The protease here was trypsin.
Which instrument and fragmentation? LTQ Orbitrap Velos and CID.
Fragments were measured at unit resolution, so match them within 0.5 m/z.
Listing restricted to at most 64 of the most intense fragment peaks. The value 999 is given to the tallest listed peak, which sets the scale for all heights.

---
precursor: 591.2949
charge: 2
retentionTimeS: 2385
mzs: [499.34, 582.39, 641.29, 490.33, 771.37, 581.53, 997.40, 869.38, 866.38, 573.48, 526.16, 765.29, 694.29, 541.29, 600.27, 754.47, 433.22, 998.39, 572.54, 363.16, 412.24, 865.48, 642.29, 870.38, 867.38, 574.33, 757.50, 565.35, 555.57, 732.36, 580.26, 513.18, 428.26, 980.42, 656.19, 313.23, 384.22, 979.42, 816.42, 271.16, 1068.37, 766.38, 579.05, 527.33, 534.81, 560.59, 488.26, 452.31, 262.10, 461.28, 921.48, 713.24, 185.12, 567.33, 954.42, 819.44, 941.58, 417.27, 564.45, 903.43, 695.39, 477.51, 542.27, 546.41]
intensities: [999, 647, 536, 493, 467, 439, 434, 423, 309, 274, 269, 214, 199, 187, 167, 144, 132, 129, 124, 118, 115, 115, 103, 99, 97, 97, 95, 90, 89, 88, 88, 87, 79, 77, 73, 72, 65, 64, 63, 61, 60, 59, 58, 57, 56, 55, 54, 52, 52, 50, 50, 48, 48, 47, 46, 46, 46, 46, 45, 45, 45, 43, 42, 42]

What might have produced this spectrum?
- ALQDIDYTSR (confidence 99%)

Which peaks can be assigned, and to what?
b2 = 185.12; y2 = 262.10; b3 = 313.23; y3 = 363.16; b4 = 428.26; y8-H2O^2+ = 490.33; y8^2+ = 499.34; y4 = 526.16; y4 isotope = 527.33; b5 = 541.29; b5 isotope = 542.27; p-H2O^2+ = 582.39; y5 = 641.29; y5 isotope = 642.29; b6 = 656.19; y6 = 754.47; b7 = 819.44; y7 = 869.38; y7 isotope = 870.38; b8-NH3 = 903.43; y8-NH3 = 980.42; y8 = 997.40; y8 isotope = 998.39

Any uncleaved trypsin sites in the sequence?
Missed sites: 0.

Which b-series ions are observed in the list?
b2, b3, b4, b5, b6 and b7.

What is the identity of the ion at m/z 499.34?
m/z 499.34 is identified as y8^2+, representing the last 8 residues (QDIDYTSR), charge 2+.

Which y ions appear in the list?
y2, y3, y4, y5, y6, y7 and y8.